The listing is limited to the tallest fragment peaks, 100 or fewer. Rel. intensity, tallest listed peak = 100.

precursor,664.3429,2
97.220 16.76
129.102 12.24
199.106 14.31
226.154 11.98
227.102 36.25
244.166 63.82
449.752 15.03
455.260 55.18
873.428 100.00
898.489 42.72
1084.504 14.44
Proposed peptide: RVIC(+57.02)ASADPNPK (weak, 60%); or none of these (weak, 40%)
Labelled peaks: 244.166 y2, 455.260 y4, 873.428 b8, 1084.504 b10, 129.102 y1-H2O, 226.154 y2-H2O

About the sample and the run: Source organism: Myxococcus xanthus DK 1622. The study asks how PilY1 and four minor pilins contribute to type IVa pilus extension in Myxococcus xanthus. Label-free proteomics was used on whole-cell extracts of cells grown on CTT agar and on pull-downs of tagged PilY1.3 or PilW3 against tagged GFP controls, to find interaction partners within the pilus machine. Recorded for this sample: strain: DK1622 derivative. Proteolysis was carried out with trypsin. The experiment used Q Exactive as its mass spectrometer.